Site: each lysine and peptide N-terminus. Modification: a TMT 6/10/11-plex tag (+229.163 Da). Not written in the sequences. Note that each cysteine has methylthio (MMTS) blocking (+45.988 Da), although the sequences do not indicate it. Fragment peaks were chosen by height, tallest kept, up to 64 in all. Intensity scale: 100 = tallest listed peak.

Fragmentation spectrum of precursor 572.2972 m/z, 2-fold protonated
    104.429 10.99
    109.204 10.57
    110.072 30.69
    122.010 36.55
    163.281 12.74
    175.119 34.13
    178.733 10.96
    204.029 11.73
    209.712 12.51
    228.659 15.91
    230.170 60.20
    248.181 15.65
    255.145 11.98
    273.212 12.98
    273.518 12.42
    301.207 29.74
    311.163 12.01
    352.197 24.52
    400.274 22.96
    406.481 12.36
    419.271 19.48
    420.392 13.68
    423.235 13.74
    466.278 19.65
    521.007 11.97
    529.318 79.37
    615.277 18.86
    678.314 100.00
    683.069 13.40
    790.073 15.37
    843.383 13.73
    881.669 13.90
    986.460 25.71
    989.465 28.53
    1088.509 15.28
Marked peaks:
175.12	y1
466.28	y4
615.28	y5
843.38	y7
301.21	b1
400.27	b2
529.32	b3
678.31	b4
255.15	y2-NH3
352.20	y3-NH3
273.21	a1
230.17	cleaved tag
Sequence: AVECPPPR
Reliability: 95%
Modified residues: only the fixed ones
Matched intensity: 53%
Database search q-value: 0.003
Protein match: Lysine--tRNA ligase (KARS1, A0A5F9C713)
Position in protein: 458-465
Residues the ladder does not order: none

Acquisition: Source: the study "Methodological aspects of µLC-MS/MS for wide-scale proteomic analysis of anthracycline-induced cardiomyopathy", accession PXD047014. Organism: Oryctolagus cuniculus. The study tests whether microflow LC-MS/MS can replace nanoflow LC-MS/MS for deep TMT-based proteomics, applied to rabbit left ventricular myocardium from severe daunorubicin-induced cardiomyopathy. Three daunorubicin-treated and three saline control rabbits were TMT-labelled, pooled, and analysed after 1D or 2D (high-pH fractionation) separation. LV myocardium lysed in SDC/urea, TCEP/MMTS, acetone precipitation, Lys-C/trypsin digestion, TMT 10-plex labelling and pooling, high-pH reversed-phase fractionation, microflow (HALO C18, 1 mm) or nanoflow LC on Q Exactive Plus, positive mode MS2. Conditions of this sample: strain: New Zealand White; material: left ventricular myocardium; tmt channels: daunorubicin-treated and saline control, 3 animals each. Digestion: trypsin. The fragments were produced by HCD.